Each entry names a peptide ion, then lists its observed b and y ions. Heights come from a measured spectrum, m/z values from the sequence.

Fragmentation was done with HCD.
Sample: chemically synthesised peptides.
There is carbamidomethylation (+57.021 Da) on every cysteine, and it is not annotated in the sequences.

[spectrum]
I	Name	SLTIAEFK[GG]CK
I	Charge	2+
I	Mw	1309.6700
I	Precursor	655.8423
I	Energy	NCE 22
| mz | int | Annotation |
| ----- | ----- | ----- |
| 147.113 | 4 | y1 |
| 201.123 | 18 | b2 |
| 302.171 | 35 | b3 |
| 307.143 | 12 | y2 |
| 415.255 | 10 | b4 |
| 448.718 | 3 | y6^2+ |
| 486.292 | 11 | b5 |
| 505.260 | 9 | y7^2+ |
| 549.281 | 14 | y3 |
| 555.784 | 70 | y8^2+ |
| 612.326 | 4 | y9^2+ |
| 615.335 | 6 | b6 |
| 696.350 | 31 | y4 |
| 762.403 | 2 | b7 |
| 825.392 | 48 | y5 |
| 896.429 | 100 | y6 |
| 1004.541 | 5 | b8 |
| 1009.514 | 31 | y7 |
| 1110.561 | 32 | y8 |
| 1164.572 | 5 | b9 |

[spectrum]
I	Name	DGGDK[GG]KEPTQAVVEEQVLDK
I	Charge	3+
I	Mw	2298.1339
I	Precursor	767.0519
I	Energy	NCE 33
| mz | int | Annotation |
| ----- | ----- | ----- |
| 147.113 | 16 | y1 |
| 173.056 | 12 | b2 |
| 230.077 | 13 | b3 |
| 262.140 | 22 | y2 |
| 345.104 | 9 | b4 |
| 358.172 | 5 | b6^2+ |
| 375.224 | 28 | y3 |
| 471.220 | 4 | b8^2+ |
| 474.292 | 18 | y4 |
| 521.744 | 12 | b9^2+ |
| 585.773 | 11 | b10^2+ |
| 587.242 | 10 | b5 |
| 602.351 | 14 | y5 |
| 621.291 | 28 | b11^2+ |
| 670.826 | 13 | b12^2+ |
| 715.337 | 8 | b6 |
| 720.360 | 4 | b13^2+ |
| 731.393 | 27 | y6 |
| 784.881 | 3 | b14^2+ |
| 844.380 | 32 | b7 |
| 856.957 | 4 | y15^2+ |
| 860.436 | 70 | y7 |
| 913.432 | 4 | b16^2+ |
| 959.504 | 100 | y8 |
| 1042.480 | 8 | b9 |
| 1058.573 | 41 | y9 |
| 1129.610 | 35 | y10 |
| 1170.539 | 3 | b10 |
| 1241.576 | 6 | b11 |
| 1257.668 | 6 | y11 |
| 1340.644 | 4 | b12 |

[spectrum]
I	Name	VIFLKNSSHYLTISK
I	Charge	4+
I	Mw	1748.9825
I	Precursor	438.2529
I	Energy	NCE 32
| mz | int | Annotation |
| ----- | ----- | ----- |
| 147.113 | 45 | y1 |
| 213.160 | 29 | b2 |
| 234.145 | 78 | y2 |
| 347.229 | 20 | y3 |
| 360.228 | 4 | b3 |
| 426.566 | 6 | y11^3+ |
| 431.245 | 19 | y7^2+ |
| 448.277 | 37 | y4 |
| 464.261 | 24 | y12^3+ |
| 474.761 | 5 | y8^2+ |
| 513.284 | 86 | y13^3+ |
| 518.277 | 9 | y9^2+ |
| 550.979 | 23 | y14^3+ |
| 561.361 | 37 | y5 |
| 575.299 | 41 | y10^2+ |
| 595.322 | 3 | b10^2+ |
| 639.346 | 100 | y11^2+ |
| 695.888 | 56 | y12^2+ |
| 724.424 | 43 | y6 |
| 769.422 | 18 | y13^2+ |
| 861.483 | 8 | y7 |
| 948.515 | 6 | y8 |
| 1035.547 | 10 | y9 |
| 1149.590 | 16 | y10 |
| 1277.685 | 2 | y11 |

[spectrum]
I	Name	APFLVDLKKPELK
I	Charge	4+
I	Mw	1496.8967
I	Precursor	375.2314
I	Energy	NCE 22
| mz | int | Annotation |
| ----- | ----- | ----- |
| 147.113 | 3 | y1 |
| 169.097 | 8 | b2 |
| 243.650 | 1 | y4^2+ |
| 260.197 | 8 | y2 |
| 285.860 | 100 | y7^3+ |
| 307.697 | 2 | y5^2+ |
| 316.166 | 3 | b3 |
| 357.225 | 3 | y9^3+ |
| 371.745 | 9 | y6^2+ |
| 394.920 | 8 | y10^3+ |
| 428.287 | 23 | y7^2+ |
| 429.250 | 3 | b4 |
| 443.943 | 33 | y11^3+ |
| 476.294 | 52 | y12^3+ |
| 485.800 | 13 | y8^2+ |
| 486.292 | 12 | y4 |
| 528.318 | 2 | b5 |
| 535.334 | 33 | y9^2+ |
| 591.876 | 22 | y10^2+ |
| 614.387 | 4 | y5 |
| 643.345 | 6 | b6 |
| 665.411 | 7 | y11^2+ |
| 742.482 | 1 | y6 |

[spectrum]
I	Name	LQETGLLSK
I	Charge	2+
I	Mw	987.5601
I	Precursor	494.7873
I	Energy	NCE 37
| mz | int | Annotation |
| ----- | ----- | ----- |
| 147.113 | 30 | y1 |
| 234.145 | 100 | y2 |
| 242.150 | 55 | b2 |
| 309.695 | 4 | y6^2+ |
| 347.229 | 75 | y3 |
| 371.193 | 4 | b3 |
| 374.216 | 3 | y7^2+ |
| 460.313 | 15 | y4 |
| 517.334 | 40 | y5 |
| 529.262 | 5 | b5 |
| 618.382 | 53 | y6 |
| 642.346 | 2 | b6 |
| 747.425 | 67 | y7 |
| 875.483 | 10 | y8 |

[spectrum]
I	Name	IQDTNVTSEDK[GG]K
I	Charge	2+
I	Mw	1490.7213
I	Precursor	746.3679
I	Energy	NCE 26
| mz | int | Annotation |
| ----- | ----- | ----- |
| 147.113 | 5 | y1 |
| 242.150 | 53 | b2 |
| 357.177 | 21 | b3 |
| 389.251 | 26 | y2 |
| 458.225 | 8 | b4 |
| 504.278 | 10 | y3 |
| 572.267 | 9 | b5 |
| 625.797 | 6 | y10^2+ |
| 633.320 | 9 | y4 |
| 671.336 | 25 | b6 |
| 673.315 | 2 | b11^2+ |
| 689.826 | 28 | y11^2+ |
| 720.352 | 32 | y5 |
| 772.384 | 5 | b7 |
| 821.400 | 89 | y6 |
| 920.468 | 25 | y7 |
| 1034.511 | 26 | y8 |
| 1103.485 | 8 | b10 |
| 1135.559 | 25 | y9 |
| 1250.586 | 100 | y10 |
| 1345.623 | 4 | b11 |

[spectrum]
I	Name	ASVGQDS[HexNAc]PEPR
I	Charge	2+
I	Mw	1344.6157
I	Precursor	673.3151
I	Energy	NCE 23
| mz | int | Annotation |
| ----- | ----- | ----- |
| 159.076 | 24 | b2 |
| 175.119 | 3 | y1 |
| 258.145 | 22 | b3 |
| 272.172 | 100 | y2 |
| 315.166 | 37 | b4 |
| 401.214 | 3 | y3 |
| 443.225 | 47 | b5 |
| 498.267 | 86 | y4 |
| 558.252 | 45 | b6 |
| 594.281 | 19 | y9^2+ |
| 788.378 | 25 | y5 |
| 903.405 | 36 | y6 |
| 1031.464 | 21 | y7 |
| 1088.485 | 84 | y8 |
| 1187.554 | 5 | y9 |

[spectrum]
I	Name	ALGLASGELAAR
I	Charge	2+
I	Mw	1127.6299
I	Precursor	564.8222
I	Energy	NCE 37
| mz | int | Annotation |
| ----- | ----- | ----- |
| 175.119 | 17 | y1 |
| 185.128 | 47 | b2 |
| 242.150 | 79 | b3 |
| 246.156 | 5 | y2 |
| 317.193 | 7 | y3 |
| 355.234 | 4 | b4 |
| 430.277 | 20 | y4 |
| 559.320 | 6 | y5 |
| 616.341 | 30 | y6 |
| 703.373 | 75 | y7 |
| 774.410 | 100 | y8 |
| 887.495 | 10 | y9 |
| 944.516 | 60 | y10 |

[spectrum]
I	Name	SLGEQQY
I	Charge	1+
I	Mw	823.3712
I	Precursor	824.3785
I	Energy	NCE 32
| mz | int | Annotation |
| ----- | ----- | ----- |
| 182.081 | 79 | y1 |
| 201.123 | 91 | b2 |
| 258.145 | 75 | b3 |
| 310.140 | 57 | y2 |
| 387.187 | 100 | b4 |
| 438.198 | 30 | y3 |
| 515.246 | 57 | b5 |
| 643.305 | 31 | b6 |

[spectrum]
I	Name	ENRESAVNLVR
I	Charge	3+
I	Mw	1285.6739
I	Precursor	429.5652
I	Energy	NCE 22
| mz | int | Annotation |
| ----- | ----- | ----- |
| 175.119 | 4 | y1 |
| 251.161 | 7 | y4^2+ |
| 274.187 | 16 | y2 |
| 300.695 | 10 | y5^2+ |
| 308.638 | 2 | b5^2+ |
| 344.156 | 8 | b6^2+ |
| 387.271 | 22 | y3 |
| 393.691 | 3 | b7^2+ |
| 450.712 | 3 | b8^2+ |
| 501.314 | 100 | y4 |
| 522.301 | 2 | y9^2+ |
| 579.323 | 5 | y10^2+ |
| 600.383 | 18 | y5 |
| 616.269 | 5 | b5 |
| 671.420 | 3 | y6 |
| 687.306 | 46 | b6 |
| 786.374 | 9 | b7 |
| 900.417 | 3 | b8 |

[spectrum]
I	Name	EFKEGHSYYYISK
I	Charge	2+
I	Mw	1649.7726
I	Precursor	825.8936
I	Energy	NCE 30
| mz | int | Annotation |
| ----- | ----- | ----- |
| 147.113 | 20 | y1 |
| 234.145 | 100 | y2 |
| 277.118 | 5 | b2 |
| 347.229 | 31 | y3 |
| 405.213 | 5 | b3 |
| 510.292 | 18 | y4 |
| 534.256 | 17 | b4 |
| 559.269 | 1 | y9^2+ |
| 571.251 | 6 | b9^2+ |
| 591.277 | 6 | b5 |
| 652.783 | 10 | b10^2+ |
| 673.356 | 13 | y5 |
| 687.838 | 39 | y11^2+ |
| 709.325 | 2 | b11^2+ |
| 728.336 | 8 | b6 |
| 752.841 | 6 | b12^2+ |
| 761.372 | 18 | y12^2+ |
| 815.368 | 5 | b7 |
| 836.419 | 10 | y6 |
| 923.451 | 22 | y7 |
| 978.432 | 5 | b8 |
| 1060.510 | 13 | y8 |
| 1117.531 | 33 | y9 |
| 1141.495 | 18 | b9 |
| 1246.574 | 28 | y10 |
| 1304.558 | 19 | b10 |
| 1374.669 | 5 | y11 |
| 1417.642 | 16 | b11 |
| 1504.674 | 4 | b12 |